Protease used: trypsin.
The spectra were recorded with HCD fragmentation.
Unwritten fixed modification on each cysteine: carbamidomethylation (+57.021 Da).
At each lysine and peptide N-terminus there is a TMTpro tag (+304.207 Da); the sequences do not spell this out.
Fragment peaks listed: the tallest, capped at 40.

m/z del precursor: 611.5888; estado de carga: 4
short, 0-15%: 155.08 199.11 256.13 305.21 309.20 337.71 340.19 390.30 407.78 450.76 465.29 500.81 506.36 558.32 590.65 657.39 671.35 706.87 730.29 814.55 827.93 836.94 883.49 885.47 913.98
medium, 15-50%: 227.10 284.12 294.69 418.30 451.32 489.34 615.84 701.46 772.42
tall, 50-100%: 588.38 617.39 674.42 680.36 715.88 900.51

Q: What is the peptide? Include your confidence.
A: LAQGPELAEDDADLLHK
P(correct): 0.99

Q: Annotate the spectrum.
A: 155.08 int GP, 199.11 int PE-28, 227.10 int PE, 284.12 int GPE, 294.69 y2(2+), 305.21 whole tag, 340.19 int PEL, 390.30 a1, 407.78 y4(2+), 418.30 b1, 451.32 y1, 465.29 y5(2+), 489.34 b2, 500.81 y6(2+), 558.32 y7(2+), 588.38 y2, 590.65 y13(3+), 615.84 y8(2+), 617.39 b3, 657.39 b4-17, 671.35 y9-18(2+), 674.42 b4, 680.36 y9(2+), 701.46 y3, 706.87 y10-18(2+), 715.88 y10(2+), 772.42 y11(2+), 814.55 y4, 827.93 y12-18(2+), 836.94 y12(2+), 883.49 b6-17, 885.47 y13(2+), 900.51 b6, 913.98 y14(2+)

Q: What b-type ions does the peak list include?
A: b1, b2, b3, b4 and b6.

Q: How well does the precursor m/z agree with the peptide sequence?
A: m/z (calc) = 611.5886; error = +0.4 ppm.

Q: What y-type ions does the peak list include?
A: y1, y2, y3, y4, y5, y6, y7, y8, y9, y10, y11, y12, y13 and y14.

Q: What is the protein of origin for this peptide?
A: Actin-binding protein WASF1 (Wasf1, Q8R5H6), residues 207 to 223.